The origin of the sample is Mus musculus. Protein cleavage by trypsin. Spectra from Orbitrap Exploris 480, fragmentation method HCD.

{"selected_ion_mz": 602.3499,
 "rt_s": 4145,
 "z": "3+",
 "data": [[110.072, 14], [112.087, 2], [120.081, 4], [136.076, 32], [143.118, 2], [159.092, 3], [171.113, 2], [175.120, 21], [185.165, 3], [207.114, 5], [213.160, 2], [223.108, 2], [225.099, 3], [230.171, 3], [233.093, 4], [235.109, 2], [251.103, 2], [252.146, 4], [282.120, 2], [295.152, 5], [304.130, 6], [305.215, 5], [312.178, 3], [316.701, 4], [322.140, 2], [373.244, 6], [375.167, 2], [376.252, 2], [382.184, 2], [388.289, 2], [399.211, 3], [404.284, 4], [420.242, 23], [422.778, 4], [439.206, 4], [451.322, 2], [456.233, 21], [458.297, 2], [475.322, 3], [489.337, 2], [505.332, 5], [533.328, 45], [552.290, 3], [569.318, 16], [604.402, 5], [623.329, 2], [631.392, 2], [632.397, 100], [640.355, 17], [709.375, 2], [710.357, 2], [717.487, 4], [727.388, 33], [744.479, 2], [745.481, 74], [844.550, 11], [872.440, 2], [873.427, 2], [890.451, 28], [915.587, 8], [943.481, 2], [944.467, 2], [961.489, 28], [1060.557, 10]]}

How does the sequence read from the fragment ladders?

With m/z 602.3499 and charge 3+, the precursor has a neutral mass of 1804.028 Da.

y series | from C-terminus | start H2O + H+ (19.018):
y1 175.120: +156.102 = R
y2 312.178: +137.058 = H
y3 399.211: +87.033 = S
y4 456.233: +57.022 = G
y5 569.318: +113.085 = L/I
y6 640.355: +71.037 = A
y7 727.388: +87.033 = S
y8 890.451: +163.063 = Y
y9 961.489: +71.038 = A
y10 1060.557: +99.068 = V
Last y ion to whole peptide (MH+): 744.48 = a gap of unknown composition

b ladder as read from the N-terminus, with a proton (1.007) as the base:
b1 420.242: +419.235 = D with the terminal +304.21
b2 533.328: +113.086 = L/I
b3 632.397: +99.069 = V
b4 745.481: +113.084 = L/I
b5 844.550: +99.069 = V
b6 915.587: +71.037 = A

The matched sequence, [TMTpro]-DIVLVAYSALGSHR, has a theoretical mass of 1804.017 Da. The ladders do not distinguish L from I.

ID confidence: 0.99
Peak assignments: 175.12 [y1+], 312.18 [y2+], 399.21 [y3+], 456.23 [y4+], 569.32 [y5+], 640.36 [y6+], 727.39 [y7+], 890.45 [y8+], 961.49 [y9+], 1060.56 [y10+], 420.24 [b1+], 533.33 [b2+], 632.40 [b3+], 745.48 [b4+], 844.55 [b5+], 915.59 [b6+], 295.15 [y2-NH3+], 382.18 [y3-NH3+], 439.21 [y4-NH3+], 552.29 [y5-NH3+], 623.33 [y6-NH3+], 709.38 [y7-H2O+], 710.36 [y7-NH3+], 872.44 [y8-H2O+], 873.43 [y8-NH3+], 943.48 [y9-H2O+], 944.47 [y9-NH3+], 505.33 [a2+], 604.40 [a3+], 717.49 [a4+], 143.12 [int VA-CO], 171.11 [int VA], 185.17 [int IV-CO], 207.11 [int AY-CO], 213.16 [int IV], 223.11 [int YS-CO], 225.10 [int SH], 233.09 [int YS-H2O], 235.11 [int AY], 251.10 [int YS], 282.12 [int GSH], 304.13 [int AYS-H2O], 322.14 [int AYS], 110.07 [imm. H], 112.09 [imm. R-NH3], 136.08 [imm. Y], 305.22 [tag ion]